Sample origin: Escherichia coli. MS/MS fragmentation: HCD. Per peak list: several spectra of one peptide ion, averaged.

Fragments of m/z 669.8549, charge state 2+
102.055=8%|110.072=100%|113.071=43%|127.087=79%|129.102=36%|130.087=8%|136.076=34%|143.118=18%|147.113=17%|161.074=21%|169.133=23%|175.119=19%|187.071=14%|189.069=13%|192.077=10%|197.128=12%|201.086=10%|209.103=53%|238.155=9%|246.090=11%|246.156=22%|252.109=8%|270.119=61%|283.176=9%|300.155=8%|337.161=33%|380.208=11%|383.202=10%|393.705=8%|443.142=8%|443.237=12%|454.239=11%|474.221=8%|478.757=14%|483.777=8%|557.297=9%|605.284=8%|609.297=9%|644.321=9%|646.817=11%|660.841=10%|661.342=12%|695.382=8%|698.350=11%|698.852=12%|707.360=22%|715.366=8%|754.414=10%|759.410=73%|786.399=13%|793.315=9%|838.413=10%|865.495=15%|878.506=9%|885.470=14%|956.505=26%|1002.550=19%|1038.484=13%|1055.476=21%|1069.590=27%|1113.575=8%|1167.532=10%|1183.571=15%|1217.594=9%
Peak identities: 270.12 [y2 +HN], 383.20 [y3 +L], 454.24 [y4 +A], 695.38 [y7 +AAV], 865.50 [y9 +GI], 1002.55 [y10 +H], 209.10 [b2 +AH], 337.16 [b3 +Q], 474.22 [b4 +H], 644.32 [b6 +GI], 715.37 [b7 +A], 786.40 [b8 +A], 393.71 [b8 2+], 885.47 [b9 +V], 443.24 [b9 2+], 956.51 [b10 +A], 478.76 [b10 2+], 1069.59 [b11 +L], 252.11 [y2-H2O], 1113.58 [y11-NH3], 557.30 [y11-NH3 2+], 661.34 [prec-NH3 2+], 110.07 [Imm-H]
Peptide matches:
1) AHQHGIAAVALHN 99%
Chemical formula: C58H91N21O16
Theoretical neutral mass: 1337.6953 Da
Organism: Escherichia coli
Stretches of unproven order: A1-H2, G5-I6, H12-N13